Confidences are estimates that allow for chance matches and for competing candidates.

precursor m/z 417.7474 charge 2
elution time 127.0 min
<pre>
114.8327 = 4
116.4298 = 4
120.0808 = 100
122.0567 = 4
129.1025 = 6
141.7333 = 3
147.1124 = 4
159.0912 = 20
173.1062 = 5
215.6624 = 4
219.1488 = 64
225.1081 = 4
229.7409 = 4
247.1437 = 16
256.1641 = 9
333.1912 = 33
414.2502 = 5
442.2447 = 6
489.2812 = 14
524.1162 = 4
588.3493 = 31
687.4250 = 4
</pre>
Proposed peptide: FVVGVWK
Reliability: 99%
Modifications: none
Elemental formula: C43H63N9O8
Matched intensity: 89%
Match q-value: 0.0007
Protein: Intracellular pathogenesis-related protein-like protein (LOC112278875, Q9AXI3)
Protein positions: 276-282
Protein's organism: Physcomitrium patens
Observed mass: 833.480 Da
Residues whose order the peaks leave open: F1-V2, G4-V5
Peak identities:
mz,ion
120.0808,immonium F
219.1488,a2
333.1912,y2
588.3493,y5
159.0912,immonium W
247.1437,b2
489.2812,y4
256.1641,int(VVG)
442.2447,int(VGVW)
129.1025,y1-18
414.2502,y3-18
147.1124,y1

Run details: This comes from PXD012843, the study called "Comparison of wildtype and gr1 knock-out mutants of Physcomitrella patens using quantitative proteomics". Species: Physcomitrium patens. The sample: material: protonema; treatment: high light; time: 1 h; mixed genotypes: wild type background (plastid roGFP2 sensor line) and gr1 knockout. The proteins were cleaved with trypsin. Tandem mass spectra were obtained on Q Exactive by means of HCD fragmentation.